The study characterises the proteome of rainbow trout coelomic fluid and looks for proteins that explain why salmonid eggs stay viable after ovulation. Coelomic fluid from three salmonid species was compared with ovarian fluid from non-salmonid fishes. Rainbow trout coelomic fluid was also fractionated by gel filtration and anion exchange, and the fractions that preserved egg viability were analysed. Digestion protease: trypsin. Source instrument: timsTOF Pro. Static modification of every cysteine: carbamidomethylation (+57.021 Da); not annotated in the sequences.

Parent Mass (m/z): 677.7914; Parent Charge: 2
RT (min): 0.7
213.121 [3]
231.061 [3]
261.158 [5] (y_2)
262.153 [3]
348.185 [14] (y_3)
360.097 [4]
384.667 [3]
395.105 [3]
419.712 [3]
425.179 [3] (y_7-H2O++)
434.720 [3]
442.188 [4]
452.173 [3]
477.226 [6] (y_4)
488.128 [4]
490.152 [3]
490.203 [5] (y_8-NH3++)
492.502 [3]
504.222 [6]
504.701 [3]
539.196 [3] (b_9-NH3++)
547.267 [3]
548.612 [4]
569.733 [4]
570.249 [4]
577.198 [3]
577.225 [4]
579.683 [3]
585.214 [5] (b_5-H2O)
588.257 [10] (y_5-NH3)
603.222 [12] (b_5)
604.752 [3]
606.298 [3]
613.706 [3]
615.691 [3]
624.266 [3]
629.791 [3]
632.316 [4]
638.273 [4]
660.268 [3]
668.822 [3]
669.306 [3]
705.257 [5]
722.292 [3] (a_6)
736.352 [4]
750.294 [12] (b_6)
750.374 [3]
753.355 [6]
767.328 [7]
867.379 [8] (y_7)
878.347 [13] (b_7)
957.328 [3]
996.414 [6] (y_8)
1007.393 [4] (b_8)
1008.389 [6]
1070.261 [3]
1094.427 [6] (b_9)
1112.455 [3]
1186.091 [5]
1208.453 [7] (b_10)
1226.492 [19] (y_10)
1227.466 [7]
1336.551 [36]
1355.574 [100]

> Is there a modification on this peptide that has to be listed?
No, none to report.

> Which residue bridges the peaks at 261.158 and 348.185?
The gap amounts to 87.027; the matching residue is serine (S) at residue mass 87.032.

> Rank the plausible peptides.
KDDEDFQESNK [99%]

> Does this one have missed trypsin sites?
Yes; the enzyme missed 1, after K1.

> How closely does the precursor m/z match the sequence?
Since the calculated m/z is 677.7915, the error works out to -0.2 ppm.